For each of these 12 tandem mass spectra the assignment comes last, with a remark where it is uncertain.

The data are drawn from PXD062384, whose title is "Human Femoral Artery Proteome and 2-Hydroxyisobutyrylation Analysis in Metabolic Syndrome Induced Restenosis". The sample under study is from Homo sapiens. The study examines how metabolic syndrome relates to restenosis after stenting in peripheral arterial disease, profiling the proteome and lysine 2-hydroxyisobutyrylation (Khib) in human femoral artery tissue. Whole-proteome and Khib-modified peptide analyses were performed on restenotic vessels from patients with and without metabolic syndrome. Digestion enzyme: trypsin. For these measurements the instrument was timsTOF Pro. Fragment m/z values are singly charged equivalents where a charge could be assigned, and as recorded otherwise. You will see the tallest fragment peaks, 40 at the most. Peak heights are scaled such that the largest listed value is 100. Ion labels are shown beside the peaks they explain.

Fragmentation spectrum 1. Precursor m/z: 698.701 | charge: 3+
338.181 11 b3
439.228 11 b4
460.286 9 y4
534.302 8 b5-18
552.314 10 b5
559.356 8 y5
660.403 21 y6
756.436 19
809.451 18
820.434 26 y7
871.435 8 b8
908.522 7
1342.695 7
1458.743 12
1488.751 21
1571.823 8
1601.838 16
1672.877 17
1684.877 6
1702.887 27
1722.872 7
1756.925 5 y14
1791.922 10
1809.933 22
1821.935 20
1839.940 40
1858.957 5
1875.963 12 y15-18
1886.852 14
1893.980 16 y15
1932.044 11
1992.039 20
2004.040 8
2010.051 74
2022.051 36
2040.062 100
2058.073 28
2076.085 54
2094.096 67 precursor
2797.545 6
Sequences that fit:
1) SLHTLFGDK(+162.05)LC(+57.02)TVATLR: 0.85
PTMs: a hexose on K9 and carbamidomethylation on C11 | Monoisotopic mass: 2093.0827 Da | Protein match: Albumin (ALB, P02768)

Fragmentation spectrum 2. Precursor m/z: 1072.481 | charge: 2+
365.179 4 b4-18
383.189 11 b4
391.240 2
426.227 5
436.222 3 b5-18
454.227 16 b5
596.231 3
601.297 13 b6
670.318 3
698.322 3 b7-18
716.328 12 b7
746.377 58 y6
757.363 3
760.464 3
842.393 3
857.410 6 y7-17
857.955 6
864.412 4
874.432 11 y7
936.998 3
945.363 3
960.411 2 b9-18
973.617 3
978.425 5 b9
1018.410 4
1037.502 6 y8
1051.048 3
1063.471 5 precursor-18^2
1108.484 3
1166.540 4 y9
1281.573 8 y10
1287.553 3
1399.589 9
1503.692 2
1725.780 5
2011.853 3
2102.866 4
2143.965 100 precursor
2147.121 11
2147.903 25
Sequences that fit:
1) GPVEAFDFDEYQPEMLEK: 0.99
PTMs: none | Monoisotopic mass: 2142.9456 Da | Protein match: Collagen alpha-3(VI) chain (COL6A3, P12111) | Termini: one end was not made by the enzyme

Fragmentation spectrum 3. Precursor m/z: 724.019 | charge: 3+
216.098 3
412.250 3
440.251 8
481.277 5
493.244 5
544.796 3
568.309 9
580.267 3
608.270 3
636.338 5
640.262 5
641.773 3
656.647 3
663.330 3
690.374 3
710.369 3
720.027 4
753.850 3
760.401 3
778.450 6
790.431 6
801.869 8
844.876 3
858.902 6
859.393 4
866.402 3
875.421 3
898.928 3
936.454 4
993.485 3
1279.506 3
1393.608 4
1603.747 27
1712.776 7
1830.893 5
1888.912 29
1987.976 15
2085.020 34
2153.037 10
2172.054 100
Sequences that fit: unidentified

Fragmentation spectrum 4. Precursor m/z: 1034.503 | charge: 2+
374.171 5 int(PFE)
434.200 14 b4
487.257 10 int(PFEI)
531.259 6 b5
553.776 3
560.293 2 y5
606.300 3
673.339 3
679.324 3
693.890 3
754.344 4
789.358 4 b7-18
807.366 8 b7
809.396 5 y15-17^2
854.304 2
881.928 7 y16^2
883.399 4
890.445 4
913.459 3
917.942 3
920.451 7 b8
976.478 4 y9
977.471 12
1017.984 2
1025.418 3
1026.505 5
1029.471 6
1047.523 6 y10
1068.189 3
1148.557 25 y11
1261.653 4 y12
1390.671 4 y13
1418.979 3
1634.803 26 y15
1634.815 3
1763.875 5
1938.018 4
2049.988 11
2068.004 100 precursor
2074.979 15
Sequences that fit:
1) FSAQPFEITASTNNEGNLK: 0.99
PTMs: none | Monoisotopic mass: 2066.9909 Da | Protein match: Apolipoprotein B-100 (APOB, P04114) | Termini: one end was not made by the enzyme

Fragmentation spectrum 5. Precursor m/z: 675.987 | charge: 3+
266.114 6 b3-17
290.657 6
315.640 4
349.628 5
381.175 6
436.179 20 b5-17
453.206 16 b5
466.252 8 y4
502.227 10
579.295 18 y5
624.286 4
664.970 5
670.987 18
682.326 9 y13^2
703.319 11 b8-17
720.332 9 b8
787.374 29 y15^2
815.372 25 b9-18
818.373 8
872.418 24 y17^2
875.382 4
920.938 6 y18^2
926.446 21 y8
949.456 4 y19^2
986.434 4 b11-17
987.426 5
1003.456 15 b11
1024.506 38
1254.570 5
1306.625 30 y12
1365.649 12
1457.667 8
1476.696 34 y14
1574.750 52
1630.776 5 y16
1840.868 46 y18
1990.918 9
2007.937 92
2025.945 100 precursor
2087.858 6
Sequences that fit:
1) QGPP(+15.99)GPP(+15.99)GP(+15.99)P(+15.99)GPP(+15.99)SFP(+15.99)GPHR: 0.70

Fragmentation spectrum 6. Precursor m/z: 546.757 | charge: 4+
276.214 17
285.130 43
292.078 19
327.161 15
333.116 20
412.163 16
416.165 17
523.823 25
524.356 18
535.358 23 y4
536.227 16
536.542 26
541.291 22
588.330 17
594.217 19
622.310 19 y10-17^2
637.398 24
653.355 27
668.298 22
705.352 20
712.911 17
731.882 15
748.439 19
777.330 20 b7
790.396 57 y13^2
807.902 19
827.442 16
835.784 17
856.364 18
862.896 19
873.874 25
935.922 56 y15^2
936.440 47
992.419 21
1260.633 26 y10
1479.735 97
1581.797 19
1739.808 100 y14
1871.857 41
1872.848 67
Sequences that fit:
1) VDVMC(+57.02)TAFHDNEETFLKK: 0.85
PTMs: carbamidomethylation on C5 | Monoisotopic mass: 2183.0027 Da | Protein match: Albumin (ALB, P02768) | Termini: one end was not made by the enzyme

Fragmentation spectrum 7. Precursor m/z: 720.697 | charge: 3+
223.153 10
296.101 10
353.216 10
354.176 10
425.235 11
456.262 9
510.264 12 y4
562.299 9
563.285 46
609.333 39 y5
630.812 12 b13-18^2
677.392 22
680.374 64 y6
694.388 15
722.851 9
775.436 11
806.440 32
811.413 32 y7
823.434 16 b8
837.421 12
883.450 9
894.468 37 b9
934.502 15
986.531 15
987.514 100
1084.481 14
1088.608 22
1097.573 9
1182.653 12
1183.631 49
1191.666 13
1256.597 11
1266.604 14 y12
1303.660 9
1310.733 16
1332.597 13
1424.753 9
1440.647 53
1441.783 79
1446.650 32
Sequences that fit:
1) AEATTLHVAPQ(+0.98)GTAMAVSTFR: 0.85
PTMs: deamidation on Q11 | Monoisotopic mass: 2159.0681 Da | Protein match: Complement component C8 gamma chain (C8G, P07360)

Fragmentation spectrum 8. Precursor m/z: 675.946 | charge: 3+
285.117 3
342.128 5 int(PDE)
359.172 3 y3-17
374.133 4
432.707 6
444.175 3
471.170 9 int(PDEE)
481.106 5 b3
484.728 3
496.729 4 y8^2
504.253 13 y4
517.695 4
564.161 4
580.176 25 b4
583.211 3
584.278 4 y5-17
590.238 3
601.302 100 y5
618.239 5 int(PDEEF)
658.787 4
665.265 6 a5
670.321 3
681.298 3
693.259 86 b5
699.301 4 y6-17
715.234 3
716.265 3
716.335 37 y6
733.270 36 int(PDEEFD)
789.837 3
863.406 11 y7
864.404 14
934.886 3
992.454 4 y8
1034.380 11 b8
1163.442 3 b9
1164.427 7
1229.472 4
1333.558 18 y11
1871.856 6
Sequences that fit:
1) C(+119.00)EEVIPDEEFDPQNSR: 0.85
PTMs: cysteinylation on C1 | Monoisotopic mass: 2024.8092 Da | Protein match: Latent-transforming growth factor beta-binding protein 2 (LTBP2, Q14767)

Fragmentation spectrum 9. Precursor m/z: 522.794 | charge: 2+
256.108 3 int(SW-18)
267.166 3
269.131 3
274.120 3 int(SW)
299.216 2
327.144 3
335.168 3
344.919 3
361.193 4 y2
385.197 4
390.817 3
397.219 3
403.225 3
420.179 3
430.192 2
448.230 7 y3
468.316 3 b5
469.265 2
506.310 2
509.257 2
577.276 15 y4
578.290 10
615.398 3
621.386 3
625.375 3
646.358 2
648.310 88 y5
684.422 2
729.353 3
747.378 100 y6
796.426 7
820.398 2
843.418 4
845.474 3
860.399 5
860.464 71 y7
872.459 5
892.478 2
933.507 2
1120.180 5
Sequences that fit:
1) ALLVAESWR: 0.99
PTMs: none | Monoisotopic mass: 1043.5764 Da | Protein match: Synemin (SYNM, O15061) | Termini: one end was not made by the enzyme

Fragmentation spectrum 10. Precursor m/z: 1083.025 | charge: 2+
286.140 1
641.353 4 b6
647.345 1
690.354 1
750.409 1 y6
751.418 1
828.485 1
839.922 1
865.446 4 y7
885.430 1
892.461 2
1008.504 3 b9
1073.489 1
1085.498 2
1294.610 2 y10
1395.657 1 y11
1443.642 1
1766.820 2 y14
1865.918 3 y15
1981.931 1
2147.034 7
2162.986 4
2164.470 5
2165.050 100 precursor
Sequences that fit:
1) LADVLEETHYEN(+0.98)GEYIIR: 0.90
PTMs: deamidation on N12 | Monoisotopic mass: 2164.0324 Da | Protein match: cGMP-dependent protein kinase 1 (PRKG1, Q13976)

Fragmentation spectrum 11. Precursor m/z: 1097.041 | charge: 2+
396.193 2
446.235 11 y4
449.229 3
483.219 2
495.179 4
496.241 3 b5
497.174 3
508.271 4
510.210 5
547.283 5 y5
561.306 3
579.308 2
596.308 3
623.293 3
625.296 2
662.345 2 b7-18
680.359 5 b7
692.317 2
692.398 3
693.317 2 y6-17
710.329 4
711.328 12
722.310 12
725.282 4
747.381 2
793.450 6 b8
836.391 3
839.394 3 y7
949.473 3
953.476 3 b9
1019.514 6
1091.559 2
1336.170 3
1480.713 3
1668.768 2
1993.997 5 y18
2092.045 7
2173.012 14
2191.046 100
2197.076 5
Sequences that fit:
1) TPPEAIALC(+57.02)SSLLEYTPSSR picked at isotope +1: 0.25

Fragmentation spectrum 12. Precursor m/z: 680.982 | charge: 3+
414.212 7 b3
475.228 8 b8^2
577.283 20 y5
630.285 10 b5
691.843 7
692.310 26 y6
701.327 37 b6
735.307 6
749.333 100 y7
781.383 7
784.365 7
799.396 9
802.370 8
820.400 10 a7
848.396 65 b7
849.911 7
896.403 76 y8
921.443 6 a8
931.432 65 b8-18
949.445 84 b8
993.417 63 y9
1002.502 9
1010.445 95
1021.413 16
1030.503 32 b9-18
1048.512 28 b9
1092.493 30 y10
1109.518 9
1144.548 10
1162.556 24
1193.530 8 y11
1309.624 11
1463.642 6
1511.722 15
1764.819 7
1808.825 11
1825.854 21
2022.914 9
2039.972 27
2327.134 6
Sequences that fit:
1) LYHSEAFTVN(-17.03)FGDTEEAK: 0.40